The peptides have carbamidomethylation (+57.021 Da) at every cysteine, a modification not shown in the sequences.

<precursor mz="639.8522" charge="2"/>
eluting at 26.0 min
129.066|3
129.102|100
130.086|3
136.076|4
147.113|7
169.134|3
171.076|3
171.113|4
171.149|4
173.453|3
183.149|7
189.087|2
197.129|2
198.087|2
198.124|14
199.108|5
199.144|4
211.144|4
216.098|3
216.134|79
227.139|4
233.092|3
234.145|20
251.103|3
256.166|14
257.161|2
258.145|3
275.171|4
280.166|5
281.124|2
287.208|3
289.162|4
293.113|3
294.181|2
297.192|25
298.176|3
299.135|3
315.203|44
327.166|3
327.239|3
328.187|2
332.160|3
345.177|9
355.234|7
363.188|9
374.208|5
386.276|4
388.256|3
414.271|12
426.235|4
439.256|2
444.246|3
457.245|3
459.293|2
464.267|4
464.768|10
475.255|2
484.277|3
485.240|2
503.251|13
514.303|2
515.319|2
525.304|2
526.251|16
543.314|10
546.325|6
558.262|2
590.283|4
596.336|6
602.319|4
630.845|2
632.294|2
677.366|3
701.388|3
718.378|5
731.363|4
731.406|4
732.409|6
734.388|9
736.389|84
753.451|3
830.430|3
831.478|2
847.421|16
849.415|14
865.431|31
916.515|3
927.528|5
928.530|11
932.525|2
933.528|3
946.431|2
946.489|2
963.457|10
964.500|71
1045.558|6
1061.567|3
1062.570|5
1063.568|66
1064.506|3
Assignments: 147.113: y_1 +K; 234.145: y_2 +S; 363.188: y_3 +E; 526.251: y_4 +Y; 736.389: y_6 +PL; 865.431: y_7 +E; 964.500: y_8 +V; 1063.568: y_9 +V; 596.336: y_10²⁺ +K; 216.134: b_2 +SK; 315.203: b_3 +V; 414.271: b_4 +V; 543.314: b_5 +E; 753.451: b_7 +PL; 916.515: b_8 +Y; 1045.558: b_9 +E; 129.102: y_1-H2O; 130.086: y_1-NH3; 345.177: y_3-H2O; 718.378: y_6-H2O; 847.421: y_7-H2O; 946.489: y_8-H2O; 198.124: b_2-H2O; 199.108: b_2-NH3; 297.192: b_3-H2O; 298.176: b_3-NH3; 525.304: b_5-H2O; 287.208: a_3; 386.276: a_4; 515.319: a_5; 630.845: p-H2O²⁺; 171.149: VV-CO internal; 183.149: PL-CO internal; 199.144: VV internal; 211.144: PL internal; 293.113: YE internal; 327.239: KVV internal; 328.187: VVE internal; 374.208: PLY internal; 439.256: VEPL internal; 503.251: EPLY internal; 590.283: PLYES internal; 136.076: imm. Y
Call: SKVVEPLYESK, 0.99
PTMs: none; Calculated monoisotopic mass: 1277.6867 Da; Precursor error: +2.4 ppm; Backbone bonds with an ion: 9 of 10; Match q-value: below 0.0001; Observed mass: 1277.690 Da
Likely interfering peptide: GASTNDGMSALQK (2+, m/z 640.30): 129.066: b_2; 216.098: b_3; 275.171: y_2; 388.256: y_3; 459.293: y_4; 546.325: y_5; 677.366: y_6; 734.388: y_7; 849.415: y_8; 963.457: y_9; 1064.506: y_10

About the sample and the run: The study's record names Sulfurospirillum multivorans and Sulfurospirillum cavolei NBRC 109482. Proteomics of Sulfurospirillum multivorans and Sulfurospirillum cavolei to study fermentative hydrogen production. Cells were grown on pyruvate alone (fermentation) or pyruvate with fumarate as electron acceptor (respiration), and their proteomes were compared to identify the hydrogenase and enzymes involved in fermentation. Conditions of this sample: material: cells; extract: crude extract, short SDS gel cleanup. Digestion enzyme: trypsin. Spectra from Orbitrap Fusion, fragmentation method HCD.